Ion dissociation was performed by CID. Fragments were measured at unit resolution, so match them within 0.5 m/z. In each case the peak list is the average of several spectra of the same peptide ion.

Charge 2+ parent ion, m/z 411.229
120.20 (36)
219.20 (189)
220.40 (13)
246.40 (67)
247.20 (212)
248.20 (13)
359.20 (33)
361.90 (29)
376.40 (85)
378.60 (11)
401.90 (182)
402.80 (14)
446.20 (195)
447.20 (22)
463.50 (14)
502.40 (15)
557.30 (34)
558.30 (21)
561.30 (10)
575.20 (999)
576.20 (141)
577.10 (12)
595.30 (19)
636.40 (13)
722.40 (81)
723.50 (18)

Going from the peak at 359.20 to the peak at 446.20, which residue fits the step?
Here the gap is 87.00, a match for serine (S) with its residue mass of 87.03.

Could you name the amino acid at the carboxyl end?
Arginine, R.

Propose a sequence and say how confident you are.
* VFESLAR 99%

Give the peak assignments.
mz,ion
246.40,y2
359.20,y3
446.20,y4
575.20,y5
722.40,y6
361.90,y6 2+
247.20,b2
376.40,b3
557.30,y5-H2O
219.20,a2
401.90,p-H2O 2+
120.20,imm. F
447.20,y4 13C
723.50,y6 13C

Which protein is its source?
Glutathionyl-hydroquinone reductase YqjG (yqjG, P42620), residues 213 to 219.

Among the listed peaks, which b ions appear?
b2 and b3.